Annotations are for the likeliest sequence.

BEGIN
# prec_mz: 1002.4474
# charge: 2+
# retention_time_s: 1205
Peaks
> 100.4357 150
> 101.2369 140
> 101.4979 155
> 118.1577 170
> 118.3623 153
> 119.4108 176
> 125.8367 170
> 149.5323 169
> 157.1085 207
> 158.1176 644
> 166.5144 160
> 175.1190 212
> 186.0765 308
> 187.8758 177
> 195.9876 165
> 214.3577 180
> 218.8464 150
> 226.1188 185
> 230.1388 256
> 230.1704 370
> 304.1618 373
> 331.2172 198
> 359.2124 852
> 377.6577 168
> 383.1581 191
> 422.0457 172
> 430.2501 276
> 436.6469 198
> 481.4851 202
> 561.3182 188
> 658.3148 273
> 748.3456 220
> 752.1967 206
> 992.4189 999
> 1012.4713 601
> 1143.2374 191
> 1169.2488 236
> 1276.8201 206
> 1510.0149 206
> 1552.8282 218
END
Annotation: 157.11 is y1-H2O | 175.12 is y1 | 226.12 is int GAP | 230.17 is cleaved tag | 304.16 is y2 | 331.22 is a1 | 359.21 is b1 | 430.25 is b2 | 658.31 is y6 | 992.42 is b7 | 1012.47 is y9
Candidates, best first:
* (tmt)-EAC(cam)GESEPQEGAPEER (0.90)
Modified residues: a TMT 6/10/11-plex tag on the N-terminus and carbamidomethylation on C3 | Formula: C77[13C]4H127N22[15N]O34S | Monoisotopic mass: 2002.8741 Da | Matched intensity: 43% | Protein's organism: Mus musculus | Order taken from the database: C3-E7, P8-E10, G11-E14

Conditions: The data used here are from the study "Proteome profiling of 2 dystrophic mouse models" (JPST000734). Species of origin: Mus musculus. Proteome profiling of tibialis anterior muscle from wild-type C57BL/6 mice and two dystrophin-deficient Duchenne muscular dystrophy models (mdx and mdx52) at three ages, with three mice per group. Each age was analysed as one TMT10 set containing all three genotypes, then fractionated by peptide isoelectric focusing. Recorded for this sample: strain: C57BL/6 background; material: tibialis anterior muscle; health: mixed: healthy and Duchenne muscular dystrophy models; multiplexed genotypes: wild type, mdx, mdx52 (3 mice each); fraction: IEF fraction 10. Protein cleavage by trypsin. Recorded with HCD fragmentation (instrument: Q Exactive).